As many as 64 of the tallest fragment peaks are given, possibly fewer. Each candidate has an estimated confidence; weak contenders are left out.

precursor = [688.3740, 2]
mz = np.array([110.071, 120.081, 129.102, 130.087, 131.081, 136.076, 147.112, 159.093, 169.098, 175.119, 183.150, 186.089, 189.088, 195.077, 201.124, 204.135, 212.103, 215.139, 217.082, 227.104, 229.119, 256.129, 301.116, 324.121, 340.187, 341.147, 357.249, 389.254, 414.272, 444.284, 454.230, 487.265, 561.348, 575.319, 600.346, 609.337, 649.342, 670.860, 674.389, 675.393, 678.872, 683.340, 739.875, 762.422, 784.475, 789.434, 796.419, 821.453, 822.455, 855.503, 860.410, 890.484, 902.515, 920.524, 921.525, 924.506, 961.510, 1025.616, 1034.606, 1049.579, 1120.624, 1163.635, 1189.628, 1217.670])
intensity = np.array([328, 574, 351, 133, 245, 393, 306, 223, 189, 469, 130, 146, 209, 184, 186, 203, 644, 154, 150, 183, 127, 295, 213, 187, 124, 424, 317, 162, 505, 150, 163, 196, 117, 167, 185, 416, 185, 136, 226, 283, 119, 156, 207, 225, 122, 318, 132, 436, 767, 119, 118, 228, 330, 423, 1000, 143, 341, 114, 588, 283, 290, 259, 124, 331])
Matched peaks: imm. F at 120.081; y1-H2O+ at 129.102; y1-NH3+ at 130.087; a1+ at 131.081; y1+ at 147.112; y2+ at 204.135; b2+ at 256.129; y4+ at 414.272; y5+ at 561.348; y11++ at 609.337; y6+ at 675.393; b6-H2O+ at 683.340; y7+ at 789.434; y8+ at 902.515; y9+ at 1049.579; y10+ at 1120.624; y11+ at 1217.670
Call: [+57.0215]-TPAFLNNFPLGK
Estimated confidence: likely, 80%
Next best: none of these, long shot, 20%
Measured neutral mass: 1374.733 Da

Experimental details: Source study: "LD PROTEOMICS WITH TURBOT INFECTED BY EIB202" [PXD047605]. Organism: Scophthalmus maximus. Digestion protease: trypsin. Fragment spectra were generated by HCD and measured on Q Exactive HF.